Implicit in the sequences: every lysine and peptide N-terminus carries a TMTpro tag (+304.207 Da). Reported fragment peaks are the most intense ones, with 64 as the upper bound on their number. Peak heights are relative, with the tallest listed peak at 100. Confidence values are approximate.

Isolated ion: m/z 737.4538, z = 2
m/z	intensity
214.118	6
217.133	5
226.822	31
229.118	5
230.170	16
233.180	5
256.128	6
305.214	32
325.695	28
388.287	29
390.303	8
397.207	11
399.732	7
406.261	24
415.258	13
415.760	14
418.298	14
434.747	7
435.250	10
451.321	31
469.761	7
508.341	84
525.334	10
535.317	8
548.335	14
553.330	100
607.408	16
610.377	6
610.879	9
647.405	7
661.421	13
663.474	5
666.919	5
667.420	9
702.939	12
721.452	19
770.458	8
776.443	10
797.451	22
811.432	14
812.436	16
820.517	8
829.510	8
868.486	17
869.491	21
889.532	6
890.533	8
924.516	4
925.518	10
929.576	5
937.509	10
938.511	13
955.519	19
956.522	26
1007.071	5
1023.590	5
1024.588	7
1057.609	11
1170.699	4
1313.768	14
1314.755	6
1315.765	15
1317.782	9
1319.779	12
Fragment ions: 305.214 cleaved tag; 390.303 a1+; 418.298 b1+; 451.321 y1+; 663.474 y3+; 811.432 b4+; 924.516 b5+; 1023.590 b6+
Suggested sequence: LFMDIVK 0.85
Molecular formula: C57[13C]14H118N10[15N]4O16S; Intensity explained: 12%; Cleavages seen: 4 of 6; Protein: Uncharacterized protein (Bd3119, Q6MIN4); Residues: 61-67; Protein's organism: Bdellovibrio bacteriovorus; Observed mass: 1472.893 Da
Likely interfering peptide: TFPFASPALDKVEIVNVGK/4 at m/z 736.94, with 508.341 y2+; 553.330 b2+; 607.408 y3+; 721.452 y4+; 797.451 b4+; 820.517 y5+; 868.486 b5+; 955.519 b6+

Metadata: Sample from Bdellovibrio bacteriovorus HD100. Conditions of this sample: strain: HD100 and K-12 MG1655; material: cell pellet; genotype: wild type; medium: Ca/HEPES buffer. Peptides were generated by digestion with trypsin. Spectrometer: Orbitrap Fusion Lumos.